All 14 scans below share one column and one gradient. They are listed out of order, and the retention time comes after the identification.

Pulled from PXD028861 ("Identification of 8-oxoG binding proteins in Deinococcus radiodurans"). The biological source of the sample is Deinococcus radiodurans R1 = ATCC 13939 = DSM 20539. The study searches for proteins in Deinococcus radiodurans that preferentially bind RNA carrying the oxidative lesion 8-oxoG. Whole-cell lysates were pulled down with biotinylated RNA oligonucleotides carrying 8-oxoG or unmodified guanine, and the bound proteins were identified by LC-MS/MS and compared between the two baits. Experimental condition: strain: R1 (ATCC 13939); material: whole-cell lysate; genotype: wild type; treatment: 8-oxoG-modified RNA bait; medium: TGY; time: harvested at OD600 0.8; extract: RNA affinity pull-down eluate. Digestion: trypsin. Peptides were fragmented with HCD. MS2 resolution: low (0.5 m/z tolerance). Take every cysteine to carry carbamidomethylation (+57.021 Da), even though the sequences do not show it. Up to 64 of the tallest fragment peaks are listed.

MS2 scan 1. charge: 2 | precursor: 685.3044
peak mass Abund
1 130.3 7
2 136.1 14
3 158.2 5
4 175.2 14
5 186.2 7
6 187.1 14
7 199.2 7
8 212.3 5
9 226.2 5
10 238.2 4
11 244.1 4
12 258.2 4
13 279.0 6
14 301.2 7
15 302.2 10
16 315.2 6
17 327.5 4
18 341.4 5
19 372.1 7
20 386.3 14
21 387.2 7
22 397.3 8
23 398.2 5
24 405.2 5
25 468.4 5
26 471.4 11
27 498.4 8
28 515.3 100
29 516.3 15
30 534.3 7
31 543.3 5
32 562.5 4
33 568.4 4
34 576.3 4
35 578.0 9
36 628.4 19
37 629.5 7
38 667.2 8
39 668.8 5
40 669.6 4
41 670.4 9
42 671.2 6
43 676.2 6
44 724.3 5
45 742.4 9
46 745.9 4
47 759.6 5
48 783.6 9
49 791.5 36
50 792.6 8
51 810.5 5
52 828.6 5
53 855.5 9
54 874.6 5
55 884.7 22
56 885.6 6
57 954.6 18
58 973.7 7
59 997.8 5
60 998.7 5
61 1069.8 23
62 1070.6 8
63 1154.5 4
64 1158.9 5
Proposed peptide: GGGEDYYIPQDR (99%)
Fragment assignments: {"y4": 515.3, "y6": 791.5, "y8": 1069.8, "y5": 628.4, "y7": 954.6, "y4 13C": 516.3, "imm. Y": 136.1, "y1": 175.2, "b8": 855.5, "b7": 742.4, "y6 13C": 792.6, "y4-NH3": 498.4, "y8 13C": 1070.6, "b4": 301.2, "y5 13C": 629.5, "y1-NH3": 158.2, "b7-H2O": 724.3}
Elution time: 50.7 minutes

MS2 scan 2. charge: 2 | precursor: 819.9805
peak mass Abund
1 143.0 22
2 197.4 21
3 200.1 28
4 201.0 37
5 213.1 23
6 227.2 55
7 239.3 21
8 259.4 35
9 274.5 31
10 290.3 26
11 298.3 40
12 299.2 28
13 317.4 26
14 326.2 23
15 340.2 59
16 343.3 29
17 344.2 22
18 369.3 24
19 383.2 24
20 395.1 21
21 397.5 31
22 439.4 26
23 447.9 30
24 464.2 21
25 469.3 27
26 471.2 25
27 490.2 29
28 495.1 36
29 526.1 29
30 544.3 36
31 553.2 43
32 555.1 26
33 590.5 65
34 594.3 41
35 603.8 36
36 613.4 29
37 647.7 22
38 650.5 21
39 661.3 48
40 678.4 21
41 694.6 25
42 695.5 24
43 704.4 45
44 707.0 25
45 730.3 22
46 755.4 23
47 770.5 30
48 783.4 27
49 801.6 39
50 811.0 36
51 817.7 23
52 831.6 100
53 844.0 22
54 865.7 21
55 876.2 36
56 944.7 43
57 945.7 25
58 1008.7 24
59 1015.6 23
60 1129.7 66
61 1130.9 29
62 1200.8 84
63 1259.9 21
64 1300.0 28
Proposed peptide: LLLVANALGIASEQAR (99%)
Fragment assignments: {"y8": 831.6, "y12": 1200.8, "y11": 1129.7, "y5": 590.5, "b3": 340.2, "b2": 227.2, "y6": 661.3, "y9": 944.7, "precursor-H2O 2+": 811.0, "y11 13C": 1130.9, "y13": 1300.0, "b4": 439.4, "y14 2+": 707.0, "y9 13C": 945.7, "y10": 1015.6, "b9": 865.7, "y13 2+": 650.5, "b7-NH3": 678.4}
Elution time: 98.4 minutes

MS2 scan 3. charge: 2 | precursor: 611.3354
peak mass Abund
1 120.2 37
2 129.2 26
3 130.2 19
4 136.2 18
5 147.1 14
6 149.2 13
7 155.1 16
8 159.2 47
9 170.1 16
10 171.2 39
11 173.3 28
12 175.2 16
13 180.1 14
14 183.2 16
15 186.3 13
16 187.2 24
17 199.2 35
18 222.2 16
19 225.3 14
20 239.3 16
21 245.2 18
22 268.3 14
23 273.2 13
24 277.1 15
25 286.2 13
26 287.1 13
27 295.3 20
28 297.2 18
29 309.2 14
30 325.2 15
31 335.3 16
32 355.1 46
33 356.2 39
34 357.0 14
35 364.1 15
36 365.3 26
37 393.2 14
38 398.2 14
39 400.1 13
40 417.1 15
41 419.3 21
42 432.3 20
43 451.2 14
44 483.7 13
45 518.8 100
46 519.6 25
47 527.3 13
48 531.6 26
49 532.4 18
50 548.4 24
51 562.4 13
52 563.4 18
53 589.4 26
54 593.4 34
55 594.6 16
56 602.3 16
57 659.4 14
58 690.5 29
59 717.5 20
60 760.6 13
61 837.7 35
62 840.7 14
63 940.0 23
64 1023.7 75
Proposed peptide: VVWFTGLSGAGK (99%)
Fragment assignments: {"y10": 1023.7, "imm. W": 159.2, "a2": 171.2, "imm. F": 120.2, "y9": 837.7, "b2": 199.2, "y8 or b6": 690.5, "y7": 589.4, "y2-NH3": 187.2, "y5 or y9 2+": 419.3, "y7 2+": 295.3, "b4 or y6": 532.4, "y1": 147.1, "y2-H2O": 186.3}
Elution time: 83.4 minutes

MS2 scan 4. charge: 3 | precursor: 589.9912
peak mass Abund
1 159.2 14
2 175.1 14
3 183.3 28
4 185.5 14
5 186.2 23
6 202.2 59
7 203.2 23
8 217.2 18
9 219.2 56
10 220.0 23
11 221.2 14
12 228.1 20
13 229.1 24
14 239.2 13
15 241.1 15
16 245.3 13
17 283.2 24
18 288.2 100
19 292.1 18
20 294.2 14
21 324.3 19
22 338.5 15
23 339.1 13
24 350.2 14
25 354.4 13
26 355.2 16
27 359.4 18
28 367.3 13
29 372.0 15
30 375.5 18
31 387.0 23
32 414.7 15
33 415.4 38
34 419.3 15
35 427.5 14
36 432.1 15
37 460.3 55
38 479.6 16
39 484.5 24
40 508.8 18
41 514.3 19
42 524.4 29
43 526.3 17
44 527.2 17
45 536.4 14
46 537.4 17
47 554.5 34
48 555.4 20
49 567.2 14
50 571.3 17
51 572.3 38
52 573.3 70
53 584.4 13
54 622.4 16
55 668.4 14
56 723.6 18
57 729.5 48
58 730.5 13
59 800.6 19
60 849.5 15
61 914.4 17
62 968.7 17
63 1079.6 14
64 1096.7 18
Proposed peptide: TPEQIATLNAGVLGDLR (99%)
Fragment assignments: {"y2": 288.2, "y5": 573.3, "y3 2+": 202.2, "y4": 460.3, "y7": 729.5, "y8": 800.6, "y10 2+": 514.3, "b11": 1096.7, "b9": 968.7, "b6-H2O": 622.4, "y1": 175.1, "y7 13C": 730.5, "precursor-H2O 3+": 584.4}
Elution time: 93.5 minutes

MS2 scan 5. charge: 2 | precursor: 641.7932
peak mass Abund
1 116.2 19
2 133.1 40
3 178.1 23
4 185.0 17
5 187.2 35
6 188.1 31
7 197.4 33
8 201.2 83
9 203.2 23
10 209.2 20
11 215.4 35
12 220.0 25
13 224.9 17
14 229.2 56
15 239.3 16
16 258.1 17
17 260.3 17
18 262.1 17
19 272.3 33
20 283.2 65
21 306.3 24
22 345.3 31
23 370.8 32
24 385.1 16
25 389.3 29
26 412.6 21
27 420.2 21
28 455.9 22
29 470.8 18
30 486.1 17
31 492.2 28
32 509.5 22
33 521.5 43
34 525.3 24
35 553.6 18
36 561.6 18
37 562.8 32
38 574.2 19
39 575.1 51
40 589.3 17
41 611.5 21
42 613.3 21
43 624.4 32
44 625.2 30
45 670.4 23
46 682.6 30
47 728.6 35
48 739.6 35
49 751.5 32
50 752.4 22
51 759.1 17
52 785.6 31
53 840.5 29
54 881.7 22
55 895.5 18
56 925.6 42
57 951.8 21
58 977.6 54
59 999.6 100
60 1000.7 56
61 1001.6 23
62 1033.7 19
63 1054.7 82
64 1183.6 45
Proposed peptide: VEEGEGYVSADK (99%)
Fragment assignments: {"a2": 201.2, "y10": 1054.7, "b2": 229.2, "y11": 1183.6, "y9": 925.6, "y7": 739.6, "y6": 682.6, "y4": 420.2}
Elution time: 35.9 minutes

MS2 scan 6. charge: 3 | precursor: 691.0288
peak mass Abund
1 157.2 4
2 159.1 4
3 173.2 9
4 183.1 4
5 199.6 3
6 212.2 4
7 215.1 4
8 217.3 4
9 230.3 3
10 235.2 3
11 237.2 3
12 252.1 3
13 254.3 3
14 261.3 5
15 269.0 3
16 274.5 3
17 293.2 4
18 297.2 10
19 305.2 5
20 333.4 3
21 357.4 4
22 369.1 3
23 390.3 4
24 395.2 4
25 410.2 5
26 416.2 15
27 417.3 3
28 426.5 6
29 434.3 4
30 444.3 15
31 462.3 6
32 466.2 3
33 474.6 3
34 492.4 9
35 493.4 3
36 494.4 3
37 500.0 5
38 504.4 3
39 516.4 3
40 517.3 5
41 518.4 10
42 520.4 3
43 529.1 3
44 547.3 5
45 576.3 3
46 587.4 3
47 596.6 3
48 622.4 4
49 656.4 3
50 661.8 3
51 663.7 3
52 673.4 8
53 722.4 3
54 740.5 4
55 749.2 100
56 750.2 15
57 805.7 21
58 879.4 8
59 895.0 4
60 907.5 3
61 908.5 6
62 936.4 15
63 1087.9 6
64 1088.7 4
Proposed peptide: EAGGFIPGVRPGGPTADFLGR (99%)
Fragment assignments: {"y15 2+": 749.2, "y16 2+": 805.7, "b5-H2O": 444.3, "y19 2+": 936.4, "b4-H2O": 297.2, "y4": 492.4, "a2 or y3 2+": 173.2, "y17 2+": 879.4, "b5": 462.3, "y12 2+": 622.4, "y1-H2O": 157.2, "a3": 230.3, "y4 13C": 493.4}
Elution time: 85.8 minutes

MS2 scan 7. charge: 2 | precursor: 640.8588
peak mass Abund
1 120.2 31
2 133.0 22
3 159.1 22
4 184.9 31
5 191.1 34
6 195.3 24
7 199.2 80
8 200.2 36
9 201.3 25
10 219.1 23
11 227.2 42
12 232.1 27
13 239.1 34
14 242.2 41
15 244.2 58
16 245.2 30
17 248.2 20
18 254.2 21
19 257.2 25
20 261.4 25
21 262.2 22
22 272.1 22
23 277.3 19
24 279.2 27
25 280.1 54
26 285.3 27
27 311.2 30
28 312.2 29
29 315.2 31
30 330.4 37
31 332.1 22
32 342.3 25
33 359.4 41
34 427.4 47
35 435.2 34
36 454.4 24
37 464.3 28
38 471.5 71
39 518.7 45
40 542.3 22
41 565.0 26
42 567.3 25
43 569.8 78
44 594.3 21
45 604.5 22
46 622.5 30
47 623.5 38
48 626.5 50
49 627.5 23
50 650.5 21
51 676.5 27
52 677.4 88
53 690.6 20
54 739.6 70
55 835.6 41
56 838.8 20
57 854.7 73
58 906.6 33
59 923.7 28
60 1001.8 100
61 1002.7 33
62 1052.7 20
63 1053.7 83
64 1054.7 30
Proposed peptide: AAHFDLGPLLAR (99%)
Fragment assignments: {"y9": 1001.8, "y8": 854.7, "y7": 739.6, "b3": 280.1, "y6": 626.5, "b4": 427.4, "b10 2+": 518.7, "y3": 359.4, "y9 13C": 1002.7, "imm. F": 120.2, "y3-NH3": 342.3, "y4-H2O": 454.4, "y6 13C": 627.5, "b5": 542.3}
Elution time: 78.3 minutes

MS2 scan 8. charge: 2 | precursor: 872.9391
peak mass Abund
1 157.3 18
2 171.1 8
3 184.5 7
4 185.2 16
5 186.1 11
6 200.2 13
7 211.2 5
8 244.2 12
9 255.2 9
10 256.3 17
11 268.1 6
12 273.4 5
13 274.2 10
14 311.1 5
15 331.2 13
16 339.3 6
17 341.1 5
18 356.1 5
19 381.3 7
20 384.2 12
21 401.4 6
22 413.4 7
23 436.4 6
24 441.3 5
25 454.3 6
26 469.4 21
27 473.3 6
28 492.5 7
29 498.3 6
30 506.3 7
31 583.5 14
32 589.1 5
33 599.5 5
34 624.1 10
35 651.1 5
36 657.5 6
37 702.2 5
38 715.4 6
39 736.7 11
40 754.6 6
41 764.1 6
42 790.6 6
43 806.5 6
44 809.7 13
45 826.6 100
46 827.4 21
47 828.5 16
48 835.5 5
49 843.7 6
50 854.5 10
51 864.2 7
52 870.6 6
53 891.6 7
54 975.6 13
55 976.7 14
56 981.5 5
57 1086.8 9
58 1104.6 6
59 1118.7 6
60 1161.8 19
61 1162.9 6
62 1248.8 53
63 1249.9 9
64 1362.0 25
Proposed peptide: ALAQLSGEGQSTEAASPK (99%)
Fragment assignments: {"y13": 1248.8, "a5": 469.4, "y12": 1161.8, "a2": 157.3, "b3": 256.3, "b2": 185.2, "y10": 975.6, "y3": 331.2, "b9-H2O": 809.7, "b4": 384.2, "y2": 244.2, "y15-H2O 2+": 736.7, "y13 13C": 1249.9, "y5": 473.3, "y12 13C": 1162.9, "y11": 1104.6, "y8": 790.6, "a4": 356.1}
Elution time: 44.5 minutes

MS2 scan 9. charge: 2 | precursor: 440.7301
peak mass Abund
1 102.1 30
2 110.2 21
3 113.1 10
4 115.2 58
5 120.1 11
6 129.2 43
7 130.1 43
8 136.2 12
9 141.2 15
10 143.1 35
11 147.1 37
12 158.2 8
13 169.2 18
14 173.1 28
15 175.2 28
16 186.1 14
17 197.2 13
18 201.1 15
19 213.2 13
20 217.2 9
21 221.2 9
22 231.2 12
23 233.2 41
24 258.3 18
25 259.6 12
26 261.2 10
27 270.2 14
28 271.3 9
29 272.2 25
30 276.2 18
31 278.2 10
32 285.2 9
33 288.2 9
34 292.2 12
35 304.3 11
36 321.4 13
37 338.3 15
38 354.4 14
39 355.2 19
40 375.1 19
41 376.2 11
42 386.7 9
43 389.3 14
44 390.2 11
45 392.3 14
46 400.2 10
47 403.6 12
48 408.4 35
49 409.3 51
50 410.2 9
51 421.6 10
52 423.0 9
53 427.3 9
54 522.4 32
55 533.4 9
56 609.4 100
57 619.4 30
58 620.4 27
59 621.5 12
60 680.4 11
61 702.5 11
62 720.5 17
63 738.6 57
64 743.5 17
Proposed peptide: AAESLAYR (99%)
Fragment assignments: {"y5": 609.4, "a2": 115.2, "y6": 738.6, "y3": 409.3, "b2": 143.1, "y4": 522.4, "y1": 175.2, "b3": 272.2, "y2": 338.3, "imm. Y": 136.2, "y3 13C": 410.2, "y1-NH3": 158.2}
Elution time: 30.3 minutes

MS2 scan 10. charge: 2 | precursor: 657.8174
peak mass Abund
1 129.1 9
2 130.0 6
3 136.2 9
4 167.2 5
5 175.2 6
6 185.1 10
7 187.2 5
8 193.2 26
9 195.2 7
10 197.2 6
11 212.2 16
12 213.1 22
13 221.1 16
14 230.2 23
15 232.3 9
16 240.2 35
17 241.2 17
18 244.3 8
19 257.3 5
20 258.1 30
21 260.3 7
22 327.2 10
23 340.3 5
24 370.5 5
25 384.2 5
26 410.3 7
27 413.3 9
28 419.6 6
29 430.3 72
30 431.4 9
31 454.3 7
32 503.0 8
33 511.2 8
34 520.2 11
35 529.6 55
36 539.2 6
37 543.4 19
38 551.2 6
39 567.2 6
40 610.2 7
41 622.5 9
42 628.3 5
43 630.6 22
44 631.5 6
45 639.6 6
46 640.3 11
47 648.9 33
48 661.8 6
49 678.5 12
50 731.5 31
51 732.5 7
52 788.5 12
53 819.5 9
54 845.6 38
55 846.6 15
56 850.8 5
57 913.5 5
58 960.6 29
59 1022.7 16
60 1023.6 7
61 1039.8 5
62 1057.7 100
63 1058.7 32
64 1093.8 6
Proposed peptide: QEPDGGTSLPTGR (99%)
Fragment assignments: {"y11": 1057.7, "y4": 430.3, "y11 2+": 529.6, "y9": 845.6, "b2-H2O": 240.2, "precursor-H2O 2+": 648.9, "y11 13C": 1058.7, "y7": 731.5, "b2": 258.1, "y10": 960.6, "a2": 230.2, "y6": 630.6, "y5": 543.4, "y9 13C": 846.6, "y8": 788.5, "a3": 327.2, "y4-NH3": 413.3, "y4 13C": 431.4, "y2": 232.3, "y7 13C": 732.5, "b6-NH3": 567.2, "y1": 175.2, "y6 13C": 631.5, "y11-H2O": 1039.8}
Elution time: 35.9 minutes

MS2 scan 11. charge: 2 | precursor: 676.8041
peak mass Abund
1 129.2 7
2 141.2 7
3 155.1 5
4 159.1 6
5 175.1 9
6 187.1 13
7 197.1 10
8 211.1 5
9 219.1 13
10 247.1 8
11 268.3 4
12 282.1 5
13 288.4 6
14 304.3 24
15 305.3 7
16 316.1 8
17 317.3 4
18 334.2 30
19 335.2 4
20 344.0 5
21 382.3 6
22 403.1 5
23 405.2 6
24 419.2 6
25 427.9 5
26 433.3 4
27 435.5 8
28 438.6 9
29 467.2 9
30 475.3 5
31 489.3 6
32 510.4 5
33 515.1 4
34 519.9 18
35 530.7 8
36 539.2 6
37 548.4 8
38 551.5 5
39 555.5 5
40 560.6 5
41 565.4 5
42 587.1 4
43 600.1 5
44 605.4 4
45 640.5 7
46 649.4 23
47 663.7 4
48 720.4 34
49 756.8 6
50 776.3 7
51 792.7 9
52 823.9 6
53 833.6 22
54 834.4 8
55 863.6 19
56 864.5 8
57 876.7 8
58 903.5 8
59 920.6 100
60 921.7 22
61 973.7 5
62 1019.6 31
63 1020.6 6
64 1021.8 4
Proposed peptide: GEM[+15.9949]VSLATEDER (99%)
Fragment assignments: {"y8": 920.6, "y6": 720.4, "y9": 1019.6, "b3": 334.2, "y2": 304.3, "y5": 649.4, "y8 13C": 921.7, "y7": 833.6, "b2": 187.1, "y1": 175.1, "y4": 548.4, "y8-NH3": 903.5, "y7 13C": 834.4, "b3-H2O": 316.1, "y3": 419.2, "a4": 405.2, "y9 13C": 1020.6, "a2": 159.1, "y9 2+": 510.4, "b4": 433.3, "a6": 605.4}
Elution time: 38.8 minutes

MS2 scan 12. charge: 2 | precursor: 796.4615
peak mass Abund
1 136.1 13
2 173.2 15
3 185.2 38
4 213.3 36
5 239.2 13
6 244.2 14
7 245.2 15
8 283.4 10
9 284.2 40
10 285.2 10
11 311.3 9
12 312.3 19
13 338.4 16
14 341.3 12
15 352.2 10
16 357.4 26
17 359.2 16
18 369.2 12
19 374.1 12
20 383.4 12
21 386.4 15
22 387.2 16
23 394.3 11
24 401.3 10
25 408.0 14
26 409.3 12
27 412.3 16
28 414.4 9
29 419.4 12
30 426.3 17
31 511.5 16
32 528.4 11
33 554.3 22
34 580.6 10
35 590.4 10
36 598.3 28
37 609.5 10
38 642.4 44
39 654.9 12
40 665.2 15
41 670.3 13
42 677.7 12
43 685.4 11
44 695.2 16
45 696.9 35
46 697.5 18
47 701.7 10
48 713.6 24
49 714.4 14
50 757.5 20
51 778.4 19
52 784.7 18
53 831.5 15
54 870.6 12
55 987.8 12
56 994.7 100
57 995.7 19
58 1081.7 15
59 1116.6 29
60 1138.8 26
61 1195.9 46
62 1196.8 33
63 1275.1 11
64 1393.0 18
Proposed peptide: LVALGGSPLAAPADLAR (99%)
Fragment assignments: {"y10": 994.7, "y13": 1195.9, "y6": 642.4, "b3": 284.2, "a2": 185.2, "b2": 213.3, "y13 13C": 1196.8, "y12": 1138.8, "y7": 713.6, "y10 13C": 995.7, "y8": 784.7, "a5": 426.3, "b6": 511.5, "y3": 359.2, "y11": 1081.7, "b8-H2O": 677.7, "y3-H2O": 341.3, "y5-NH3": 528.4, "b7-H2O": 580.6}
Elution time: 84.0 minutes

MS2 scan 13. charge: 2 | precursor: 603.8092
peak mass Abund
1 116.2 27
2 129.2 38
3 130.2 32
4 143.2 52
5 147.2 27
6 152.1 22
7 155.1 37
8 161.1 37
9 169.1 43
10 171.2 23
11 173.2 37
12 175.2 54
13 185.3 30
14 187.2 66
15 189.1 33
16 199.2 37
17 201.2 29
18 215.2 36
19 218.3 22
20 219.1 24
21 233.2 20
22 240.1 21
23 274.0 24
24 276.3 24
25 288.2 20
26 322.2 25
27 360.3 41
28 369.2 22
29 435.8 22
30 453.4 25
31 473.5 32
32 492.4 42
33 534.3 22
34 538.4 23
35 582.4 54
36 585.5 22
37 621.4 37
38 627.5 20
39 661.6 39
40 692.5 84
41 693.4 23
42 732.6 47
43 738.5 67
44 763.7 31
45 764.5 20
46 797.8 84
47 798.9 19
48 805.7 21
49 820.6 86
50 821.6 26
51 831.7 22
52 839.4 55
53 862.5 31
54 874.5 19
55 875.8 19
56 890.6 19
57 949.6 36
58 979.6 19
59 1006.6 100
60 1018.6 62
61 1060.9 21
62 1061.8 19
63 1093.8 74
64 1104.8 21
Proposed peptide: LSGEQAEGFLR (99%)
Fragment assignments: {"y9": 1006.6, "y7": 820.6, "y6": 692.5, "y10": 1093.8, "y1": 175.2, "y4": 492.4, "y5": 621.4, "a2": 173.2, "y8": 949.6, "b2": 201.2, "y7 13C": 821.6, "y6 13C": 693.4, "y10-H2O 2+": 538.4, "b4-H2O": 369.2, "y2": 288.2}
Elution time: 60.6 minutes

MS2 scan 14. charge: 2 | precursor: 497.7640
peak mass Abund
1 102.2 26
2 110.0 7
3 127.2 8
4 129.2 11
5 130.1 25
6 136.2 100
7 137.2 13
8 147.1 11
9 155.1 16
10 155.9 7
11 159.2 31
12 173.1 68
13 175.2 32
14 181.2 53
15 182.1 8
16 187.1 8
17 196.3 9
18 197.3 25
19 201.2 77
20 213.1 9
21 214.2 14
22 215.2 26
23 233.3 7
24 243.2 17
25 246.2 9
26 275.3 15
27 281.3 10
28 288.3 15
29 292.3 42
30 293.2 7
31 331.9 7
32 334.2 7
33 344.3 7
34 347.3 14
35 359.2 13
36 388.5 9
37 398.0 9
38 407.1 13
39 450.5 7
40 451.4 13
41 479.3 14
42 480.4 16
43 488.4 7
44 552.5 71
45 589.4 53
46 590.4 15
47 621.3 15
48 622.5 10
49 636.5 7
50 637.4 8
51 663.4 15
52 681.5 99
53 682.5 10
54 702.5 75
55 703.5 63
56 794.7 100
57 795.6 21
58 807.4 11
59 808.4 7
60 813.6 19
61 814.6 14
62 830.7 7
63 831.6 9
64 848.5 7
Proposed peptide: AEIETYLR (99%)
Fragment assignments: {"y6": 794.7, "imm. Y": 136.2, "y5": 681.5, "b2": 201.2, "y4": 552.5, "a2": 173.1, "y1": 175.2, "y6 13C": 795.6, "y5-H2O": 663.4, "y2": 288.3, "y3": 451.4, "y5 13C": 682.5, "y6 2+": 398.0}
Elution time: 55.8 minutes